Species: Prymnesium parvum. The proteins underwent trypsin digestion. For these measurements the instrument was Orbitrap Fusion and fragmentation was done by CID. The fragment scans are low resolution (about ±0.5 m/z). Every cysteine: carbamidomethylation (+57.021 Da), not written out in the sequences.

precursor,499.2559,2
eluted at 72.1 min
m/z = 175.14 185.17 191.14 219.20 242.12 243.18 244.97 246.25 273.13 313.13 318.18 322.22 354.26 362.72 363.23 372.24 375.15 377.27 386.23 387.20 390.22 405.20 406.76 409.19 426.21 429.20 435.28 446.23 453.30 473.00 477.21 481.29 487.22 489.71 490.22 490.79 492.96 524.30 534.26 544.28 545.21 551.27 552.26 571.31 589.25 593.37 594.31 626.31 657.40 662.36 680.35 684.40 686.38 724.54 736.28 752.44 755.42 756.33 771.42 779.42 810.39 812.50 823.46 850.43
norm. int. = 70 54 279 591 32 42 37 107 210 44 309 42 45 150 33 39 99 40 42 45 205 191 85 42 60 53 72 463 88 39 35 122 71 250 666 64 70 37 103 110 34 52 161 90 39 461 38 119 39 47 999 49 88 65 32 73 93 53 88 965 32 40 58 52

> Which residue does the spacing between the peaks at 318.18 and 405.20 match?
gap=87.02; residue=serine (S); residue mass=87.03

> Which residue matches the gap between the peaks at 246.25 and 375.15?
A difference of 128.90 is observed; it matches glutamate (E), residue mass 129.04.

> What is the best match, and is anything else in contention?
FAVSFAEAR
P(correct): 99%
Other candidates: none in contention

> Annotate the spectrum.
ion	m/z
y1	175.14
a2	191.14
b2	219.20
y2	246.25
b3	318.18
y3	375.15
a4	377.27
b4-H2O	387.20
y7 2+	390.22
b4	405.20
y4-NH3	429.20
y4	446.23
precursor-H2O 2+	490.22
a5	524.30
b5-H2O	534.26
b5	552.26
y5	593.37
y5 M+1	594.31
y6-H2O	662.36
y6	680.35
b7	752.44
y7	779.42
b8	823.46
y8	850.43

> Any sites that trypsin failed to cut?
The peptide contains none.

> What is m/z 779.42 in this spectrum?
The peak at m/z 779.42 comes from y7, that is, the last 7 residues (VSFAEAR), charge 1+.

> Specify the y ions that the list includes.
y1, y2, y3, y4, y5, y6, y7 and y8.

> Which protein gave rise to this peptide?
Uncharacterized protein (AB1Y20_004304, A0AB34IXB1), residues 34 to 42.